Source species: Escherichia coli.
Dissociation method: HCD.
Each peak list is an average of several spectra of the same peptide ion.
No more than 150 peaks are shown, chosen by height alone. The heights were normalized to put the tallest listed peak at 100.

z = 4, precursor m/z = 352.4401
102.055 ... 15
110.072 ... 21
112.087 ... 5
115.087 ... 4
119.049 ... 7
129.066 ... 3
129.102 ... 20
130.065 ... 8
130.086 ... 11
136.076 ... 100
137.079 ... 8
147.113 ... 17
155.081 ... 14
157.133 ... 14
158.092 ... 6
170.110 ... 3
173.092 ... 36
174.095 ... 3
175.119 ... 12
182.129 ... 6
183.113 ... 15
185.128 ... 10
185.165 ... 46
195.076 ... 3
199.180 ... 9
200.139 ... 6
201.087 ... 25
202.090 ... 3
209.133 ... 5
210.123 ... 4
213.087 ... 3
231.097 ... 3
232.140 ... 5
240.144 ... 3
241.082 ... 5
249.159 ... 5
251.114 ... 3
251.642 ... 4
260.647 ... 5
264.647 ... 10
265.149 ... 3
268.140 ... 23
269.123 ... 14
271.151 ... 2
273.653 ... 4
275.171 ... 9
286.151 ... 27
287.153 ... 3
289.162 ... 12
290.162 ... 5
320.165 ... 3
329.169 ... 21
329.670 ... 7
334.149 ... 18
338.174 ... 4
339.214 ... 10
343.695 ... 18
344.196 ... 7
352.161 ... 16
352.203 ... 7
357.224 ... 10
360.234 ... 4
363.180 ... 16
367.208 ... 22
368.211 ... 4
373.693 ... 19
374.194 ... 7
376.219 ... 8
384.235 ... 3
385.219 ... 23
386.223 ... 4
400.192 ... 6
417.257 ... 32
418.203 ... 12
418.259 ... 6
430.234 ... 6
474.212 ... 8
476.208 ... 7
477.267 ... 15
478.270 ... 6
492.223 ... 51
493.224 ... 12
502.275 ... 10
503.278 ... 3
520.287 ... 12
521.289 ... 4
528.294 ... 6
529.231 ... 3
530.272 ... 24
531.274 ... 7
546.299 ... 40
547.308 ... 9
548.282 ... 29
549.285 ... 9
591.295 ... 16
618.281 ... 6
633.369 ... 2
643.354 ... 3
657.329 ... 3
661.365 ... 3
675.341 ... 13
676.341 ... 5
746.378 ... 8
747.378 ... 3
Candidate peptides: {"ERVYLAEEGGRK": "99%"}
Mods: none | Molecular formula: C60H99N19O20 | Order taken from the database: E1-R2, G10-R11
Peaks accounted for: a1 102.055, Imm-R-NH3 112.087, y1-H2O 129.102, y1-NH3 130.086, Imm-Y 136.076, Imm-Y M+1 137.079, y1 147.113, int. LA-CO 157.133, int. AE-CO 173.092, int. AE-CO M+1 174.095, int. LA 185.128, int. AE 201.087, int. AE M+1 202.090, y4^2 209.133, y5-H2O^2 264.647, y5-H2O^2 M+1 265.149, b2-H2O 268.140, b2-NH3 269.123, int. GGR 271.151, y5^2 273.653, b2 286.151, b2 M+1 287.153, y6-H2O^2 329.169, y6-H2O^2 M+1 329.670, y6^2 338.174, a3 357.224, y3 360.234, b3-H2O 367.208, b3-H2O M+1 368.211, y7^2 373.693, y7^2 M+1 374.194, int. VYL 376.219, b3 385.219, b3 M+1 386.223, int. EGGR 400.192, y4 417.257, y4 M+1 418.259, y8^2 430.234, a4 520.287, a4 M+1 521.289, y5-H2O 528.294, b4-H2O 530.272, b4-H2O M+1 531.274, y5 546.299, y5 M+1 547.308, b4 548.282, b4 M+1 549.285, a5 633.369, b5-H2O 643.354, y6-H2O 657.329, b5 661.365, y6 675.341, y6 M+1 676.341, y7 746.378, y7 M+1 747.378